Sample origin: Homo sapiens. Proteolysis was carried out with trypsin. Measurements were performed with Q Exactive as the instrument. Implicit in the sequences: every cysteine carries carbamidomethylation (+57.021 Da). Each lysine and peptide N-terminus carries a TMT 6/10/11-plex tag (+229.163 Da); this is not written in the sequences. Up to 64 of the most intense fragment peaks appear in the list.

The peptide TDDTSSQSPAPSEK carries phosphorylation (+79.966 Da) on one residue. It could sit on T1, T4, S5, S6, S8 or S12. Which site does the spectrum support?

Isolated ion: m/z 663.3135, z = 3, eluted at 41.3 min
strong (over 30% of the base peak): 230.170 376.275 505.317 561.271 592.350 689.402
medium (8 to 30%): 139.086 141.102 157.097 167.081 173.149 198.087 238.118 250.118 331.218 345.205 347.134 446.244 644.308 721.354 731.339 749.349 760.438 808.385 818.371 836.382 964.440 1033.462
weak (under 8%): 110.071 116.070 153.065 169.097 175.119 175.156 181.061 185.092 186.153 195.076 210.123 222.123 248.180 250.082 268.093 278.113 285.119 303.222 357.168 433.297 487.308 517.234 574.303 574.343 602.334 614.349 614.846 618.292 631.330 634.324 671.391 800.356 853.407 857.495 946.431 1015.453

The modified residue is S8: TDDTSSQS[Phospho]PAPSEK. The evidence from b6 at 836.382 and b7 at 964.440 fits S8 and not S6. S8 accounts for b5 at 749.349, b6 at 836.382 and b7 at 964.440, which S5 cannot do. The observation of b5 at 749.349, b6 at 836.382 and b7 at 964.440 is consistent with S8 and inconsistent with T4.

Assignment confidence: high, 99%
Peak annotations: 376.28 (y1), 505.32 (y2), 592.35 (y3), 689.40 (y4), 345.21 (y4++), 760.44 (y5), 857.50 (y6), 331.22 (b1), 446.24 (b2), 561.27 (b3), 749.35 (b5), 836.38 (b6), 964.44 (b7), 487.31 (y2-H2O), 574.34 (y3-H2O), 671.39 (y4-H2O), 644.31 (b4-H2O), 731.34 (b5-H2O), 818.37 (b6-H2O), 946.43 (b7-H2O), 1033.46 (b8-H3PO4), 303.22 (a1), 721.35 (a5), 808.39 (a6), 141.10 (internal PA-CO), 157.10 (internal PS-CO), 167.08 (internal PS-H2O), 169.10 (internal PA), 185.09 (internal PS), 230.17 (cleaved tag)